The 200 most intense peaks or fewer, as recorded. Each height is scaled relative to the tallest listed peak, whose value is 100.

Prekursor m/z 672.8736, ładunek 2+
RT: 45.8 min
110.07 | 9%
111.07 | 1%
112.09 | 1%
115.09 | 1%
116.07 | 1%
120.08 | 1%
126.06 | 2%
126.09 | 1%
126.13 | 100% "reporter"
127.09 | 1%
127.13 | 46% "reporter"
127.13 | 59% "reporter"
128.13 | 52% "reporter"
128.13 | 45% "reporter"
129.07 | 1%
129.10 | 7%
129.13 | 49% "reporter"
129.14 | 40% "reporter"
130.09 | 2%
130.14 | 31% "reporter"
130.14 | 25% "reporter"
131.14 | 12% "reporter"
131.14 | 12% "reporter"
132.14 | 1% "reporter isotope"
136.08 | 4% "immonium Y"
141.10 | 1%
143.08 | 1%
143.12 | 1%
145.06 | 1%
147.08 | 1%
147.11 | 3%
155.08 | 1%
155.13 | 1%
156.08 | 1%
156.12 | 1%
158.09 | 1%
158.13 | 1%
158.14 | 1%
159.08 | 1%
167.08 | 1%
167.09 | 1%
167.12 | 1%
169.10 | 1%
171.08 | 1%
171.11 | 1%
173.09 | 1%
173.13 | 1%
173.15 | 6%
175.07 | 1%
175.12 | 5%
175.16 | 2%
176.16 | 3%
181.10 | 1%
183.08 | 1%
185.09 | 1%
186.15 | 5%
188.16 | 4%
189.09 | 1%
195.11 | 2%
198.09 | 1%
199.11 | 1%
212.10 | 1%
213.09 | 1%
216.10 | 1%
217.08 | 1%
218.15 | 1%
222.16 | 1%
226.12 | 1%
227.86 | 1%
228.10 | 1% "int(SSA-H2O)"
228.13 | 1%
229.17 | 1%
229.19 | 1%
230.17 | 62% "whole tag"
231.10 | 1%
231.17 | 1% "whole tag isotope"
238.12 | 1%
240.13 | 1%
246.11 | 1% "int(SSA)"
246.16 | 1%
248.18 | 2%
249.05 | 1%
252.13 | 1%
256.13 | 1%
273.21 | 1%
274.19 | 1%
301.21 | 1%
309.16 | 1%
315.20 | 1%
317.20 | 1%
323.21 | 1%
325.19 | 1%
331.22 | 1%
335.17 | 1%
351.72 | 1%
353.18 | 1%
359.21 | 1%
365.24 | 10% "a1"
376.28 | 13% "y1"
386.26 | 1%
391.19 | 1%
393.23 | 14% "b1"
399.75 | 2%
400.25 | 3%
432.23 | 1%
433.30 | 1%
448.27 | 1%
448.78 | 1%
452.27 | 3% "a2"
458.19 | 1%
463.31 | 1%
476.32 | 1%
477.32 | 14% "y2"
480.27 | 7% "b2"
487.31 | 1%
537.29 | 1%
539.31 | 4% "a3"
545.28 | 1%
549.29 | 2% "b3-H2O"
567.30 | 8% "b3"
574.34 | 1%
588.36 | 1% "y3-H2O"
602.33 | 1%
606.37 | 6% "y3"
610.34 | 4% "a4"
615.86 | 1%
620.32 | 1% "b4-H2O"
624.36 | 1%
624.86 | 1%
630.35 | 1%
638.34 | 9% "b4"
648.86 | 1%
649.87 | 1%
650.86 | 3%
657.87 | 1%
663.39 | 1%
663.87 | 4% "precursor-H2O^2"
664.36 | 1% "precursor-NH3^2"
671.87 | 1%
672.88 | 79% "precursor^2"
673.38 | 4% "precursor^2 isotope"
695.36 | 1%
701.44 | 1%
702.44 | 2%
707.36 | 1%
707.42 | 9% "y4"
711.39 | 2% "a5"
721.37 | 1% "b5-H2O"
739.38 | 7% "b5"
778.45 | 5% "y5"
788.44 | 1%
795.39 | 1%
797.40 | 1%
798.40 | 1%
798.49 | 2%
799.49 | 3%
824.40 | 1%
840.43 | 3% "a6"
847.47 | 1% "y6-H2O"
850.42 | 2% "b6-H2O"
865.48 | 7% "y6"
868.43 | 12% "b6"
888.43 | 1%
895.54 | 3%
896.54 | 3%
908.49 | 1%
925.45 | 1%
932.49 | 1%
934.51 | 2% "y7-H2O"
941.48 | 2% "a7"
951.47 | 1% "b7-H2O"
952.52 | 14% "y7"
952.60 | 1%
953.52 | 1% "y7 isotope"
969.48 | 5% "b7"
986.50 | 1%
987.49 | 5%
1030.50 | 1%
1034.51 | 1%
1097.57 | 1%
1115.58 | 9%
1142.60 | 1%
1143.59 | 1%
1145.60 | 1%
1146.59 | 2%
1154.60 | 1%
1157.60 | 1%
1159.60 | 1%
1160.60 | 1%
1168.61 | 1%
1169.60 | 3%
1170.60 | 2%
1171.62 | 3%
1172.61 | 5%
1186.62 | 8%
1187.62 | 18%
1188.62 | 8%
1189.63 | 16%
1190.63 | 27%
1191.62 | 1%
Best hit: [+229.1629]-YSSATETK[+229.1629]
Confidence: 99%
PTMs: a TMT 6/10/11-plex tag on the N-terminus and a TMT 6/10/11-plex tag on K8; Precursor error: -0.9 ppm; Intensity explained: 74%; Backbone bonds with an ion: 7 of 7; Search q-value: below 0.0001; Source protein: SD06668p (Dmel\CG6695, Q9VC54); Protein positions: 703-710; Species: Drosophila melanogaster; Observed mass: 1343.733 Da; Residues whose order the peaks leave open: none

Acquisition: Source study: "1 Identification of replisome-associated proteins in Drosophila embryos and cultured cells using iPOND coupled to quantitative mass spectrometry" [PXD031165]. Source organism: Drosophila melanogaster. Conditions of this sample: extract: iPOND streptavidin pull-down of EdU-labelled nascent chromatin; multiplexed conditions: EdU pulse and thymidine chase replicates. Cleavage enzyme: trypsin. The technique used to fragment the peptides was HCD.